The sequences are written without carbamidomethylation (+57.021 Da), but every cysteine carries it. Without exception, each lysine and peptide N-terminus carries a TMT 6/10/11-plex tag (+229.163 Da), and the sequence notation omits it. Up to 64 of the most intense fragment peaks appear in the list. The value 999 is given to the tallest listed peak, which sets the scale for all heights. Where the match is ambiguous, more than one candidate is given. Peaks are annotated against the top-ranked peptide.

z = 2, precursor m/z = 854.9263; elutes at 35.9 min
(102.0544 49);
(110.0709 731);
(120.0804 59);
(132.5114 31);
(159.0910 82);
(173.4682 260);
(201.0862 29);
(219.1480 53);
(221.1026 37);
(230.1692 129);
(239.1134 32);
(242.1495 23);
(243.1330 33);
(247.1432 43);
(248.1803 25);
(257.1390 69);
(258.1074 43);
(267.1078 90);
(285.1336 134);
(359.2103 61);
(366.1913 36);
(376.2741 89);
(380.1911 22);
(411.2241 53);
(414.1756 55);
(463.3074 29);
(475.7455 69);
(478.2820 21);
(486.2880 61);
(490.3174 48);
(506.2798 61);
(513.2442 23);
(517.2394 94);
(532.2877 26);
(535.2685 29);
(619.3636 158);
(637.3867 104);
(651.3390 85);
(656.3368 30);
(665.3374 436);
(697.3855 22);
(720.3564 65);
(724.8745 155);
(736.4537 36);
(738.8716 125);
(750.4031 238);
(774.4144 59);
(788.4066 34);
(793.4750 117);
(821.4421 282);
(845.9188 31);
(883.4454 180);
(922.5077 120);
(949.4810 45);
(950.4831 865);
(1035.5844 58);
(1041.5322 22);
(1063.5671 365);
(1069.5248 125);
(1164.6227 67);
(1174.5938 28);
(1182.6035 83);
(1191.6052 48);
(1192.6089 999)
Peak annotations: 102.0544 Imm-E, 110.0709 Imm-H, 120.0804 Imm-F, 201.0862 int. AE, 219.1480 int. FV-CO, 230.1692 intact tag, 239.1134 int. EH-CO, 243.1330 int. EI, 247.1432 int. FV, 257.1390 int. HF-CO, 267.1078 int. EH, 285.1336 int. HF, 359.2103 b1, 380.1911 int. IEH, 414.1756 int. EHF, 478.2820 a2, 506.2798 b2, 513.2442 int. EHFV, 517.2394 y4, 619.3636 b3, 656.3368 b9-H2O²⁺, 665.3374 b9²⁺, 738.8716 b10²⁺, 750.4031 b4, 788.4066 b11²⁺, 821.4421 b5, 845.9188 parent-H2O²⁺, 950.4831 b6, 1063.5671 b7, 1174.5938 b8-H2O, 1192.6089 b8
Match: EFLMAEIEHFVD
Confidence: 99%
Mods: only the fixed ones
Chemical formula: C76[13C]4H118N15[15N]O23S
Explained intensity: 70%
Bond coverage: 11 of 11
Source protein: glycine--tRNA ligase (CTHT_0023340, G0S4S3)
Residues: 267-278
Observed mass: 1707.838 Da
Termini: one end was not made by the enzyme

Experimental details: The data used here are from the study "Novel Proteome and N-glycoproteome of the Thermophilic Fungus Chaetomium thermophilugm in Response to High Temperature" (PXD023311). The biological material was derived from Thermochaetoides thermophila. Recorded for this sample: strain: CGMCC 3.17990; material: mycelium; medium: CCM medium; time: 3 days growth; temperature: 30, 50 and 55 °C mixed in one TMT set; fraction: 7. Peptides were produced with trypsin as the protease. How were the spectra acquired? On Q Exactive Plus, using HCD.